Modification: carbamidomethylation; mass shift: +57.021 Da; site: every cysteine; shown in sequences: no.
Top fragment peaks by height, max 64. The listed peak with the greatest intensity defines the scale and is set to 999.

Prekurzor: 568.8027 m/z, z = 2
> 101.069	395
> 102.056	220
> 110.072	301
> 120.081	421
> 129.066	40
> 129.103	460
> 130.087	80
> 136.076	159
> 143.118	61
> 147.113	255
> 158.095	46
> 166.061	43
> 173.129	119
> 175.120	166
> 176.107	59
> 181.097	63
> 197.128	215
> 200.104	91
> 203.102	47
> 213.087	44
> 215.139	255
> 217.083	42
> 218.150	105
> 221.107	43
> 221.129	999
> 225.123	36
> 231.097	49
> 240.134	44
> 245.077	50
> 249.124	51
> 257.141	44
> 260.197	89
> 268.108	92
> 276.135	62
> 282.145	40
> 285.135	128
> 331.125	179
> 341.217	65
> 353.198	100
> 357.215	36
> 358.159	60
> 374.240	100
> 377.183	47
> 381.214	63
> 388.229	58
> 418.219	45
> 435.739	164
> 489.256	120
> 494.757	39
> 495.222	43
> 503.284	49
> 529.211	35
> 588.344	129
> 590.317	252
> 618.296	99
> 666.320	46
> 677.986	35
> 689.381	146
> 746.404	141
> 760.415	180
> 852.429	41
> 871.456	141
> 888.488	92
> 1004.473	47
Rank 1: TFQAVSENLK
ID confidence: 99%
Also possible: none found
Modifications: none
Calculated monoisotopic mass: 1135.5873 Da
Explained intensity: 50%
Backbone bonds with an ion: 8 of 9
Peak annotations: 221.129: a2; 129.103: y1-H2O; 120.081: Imm-F; 147.113: y1; 590.317: y5; 102.056: Imm-E; 760.415: y7; 331.125: int SEN; 435.739: y8-H2O++; 689.381: y6; 871.456: y8-NH3; 374.240: y3; 888.488: y8; 260.197: y2; 130.087: y1-NH3; 249.124: b2; 503.284: y4; 377.183: b3; 357.215: y3-NH3

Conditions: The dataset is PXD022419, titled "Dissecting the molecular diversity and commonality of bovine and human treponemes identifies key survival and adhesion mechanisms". Sample conditions: organism: Treponema pedis; material: cell pellet. Digested with trypsin. The mass spectrometer used for acquisition was Q Exactive.